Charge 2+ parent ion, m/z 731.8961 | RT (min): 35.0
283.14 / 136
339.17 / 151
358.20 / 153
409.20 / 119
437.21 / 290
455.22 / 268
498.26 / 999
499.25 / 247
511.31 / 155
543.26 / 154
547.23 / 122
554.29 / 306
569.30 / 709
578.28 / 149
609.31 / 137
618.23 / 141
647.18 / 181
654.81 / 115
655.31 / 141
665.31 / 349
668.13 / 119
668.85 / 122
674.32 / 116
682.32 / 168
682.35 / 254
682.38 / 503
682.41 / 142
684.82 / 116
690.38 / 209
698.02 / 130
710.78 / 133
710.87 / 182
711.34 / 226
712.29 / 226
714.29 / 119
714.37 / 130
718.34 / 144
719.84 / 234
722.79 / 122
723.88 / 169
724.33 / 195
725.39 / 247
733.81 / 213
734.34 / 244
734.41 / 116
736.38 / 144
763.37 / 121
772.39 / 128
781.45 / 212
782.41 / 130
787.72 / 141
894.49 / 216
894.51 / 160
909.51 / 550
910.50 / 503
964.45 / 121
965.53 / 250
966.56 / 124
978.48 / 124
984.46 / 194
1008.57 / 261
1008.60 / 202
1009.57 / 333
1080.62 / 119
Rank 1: PANTAVQVIAPPER (prob. 99%)
Mods: none
Molecular formula: C64H107N19O20
Error: -11.2 ppm
Backbone bonds with an ion: 7 of 13
Termini: one end was not made by the enzyme
Identified fragments: b3 = 283.14 | b5-H2O = 437.21 | b5 = 455.22 | y4 = 498.26 | b6 = 554.29 | y5 = 569.30 | b7-NH3 = 665.31 | b7 = 682.35 | y6 = 682.38 | y7 = 781.45 | b9 = 894.51 | y8 = 909.51 | b10 = 965.53 | y9 = 1008.57

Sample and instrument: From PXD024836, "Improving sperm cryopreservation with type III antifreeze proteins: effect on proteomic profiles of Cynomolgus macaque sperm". Sample conditions: organism: Macaca fascicularis; material: sperm. The proteins had been digested by trypsin. Source instrument: timsTOF Pro.